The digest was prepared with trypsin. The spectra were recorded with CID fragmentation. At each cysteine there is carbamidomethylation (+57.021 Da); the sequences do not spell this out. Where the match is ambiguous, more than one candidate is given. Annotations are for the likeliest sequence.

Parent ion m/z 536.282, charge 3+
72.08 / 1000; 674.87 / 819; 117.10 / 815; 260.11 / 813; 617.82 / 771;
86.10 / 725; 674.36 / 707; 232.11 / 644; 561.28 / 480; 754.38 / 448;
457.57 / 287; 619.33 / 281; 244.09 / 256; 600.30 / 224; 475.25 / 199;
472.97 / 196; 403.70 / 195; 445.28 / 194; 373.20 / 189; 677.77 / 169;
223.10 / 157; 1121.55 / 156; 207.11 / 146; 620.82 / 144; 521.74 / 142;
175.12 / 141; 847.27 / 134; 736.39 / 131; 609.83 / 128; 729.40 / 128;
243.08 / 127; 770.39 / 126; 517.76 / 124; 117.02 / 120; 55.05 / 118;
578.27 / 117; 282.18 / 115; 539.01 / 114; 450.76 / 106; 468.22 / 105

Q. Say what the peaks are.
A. 175.12 -> y1; 600.30 -> y4; 517.76 -> y8++; 1121.55 -> y9; 561.28 -> y9++; 617.82 -> y10++; 674.36 -> y11++; 754.38 -> y12++; 260.11 -> b2; 373.20 -> b3; 232.11 -> a2; 72.08 -> V immonium; 86.10 -> L/I immonium; 674.87 -> y11++ 13C

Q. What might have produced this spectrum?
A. VCLLSYASLCHKR, probable

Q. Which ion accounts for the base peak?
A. For m/z 72.08, the assignment is V immonium: the immonium ion of valine.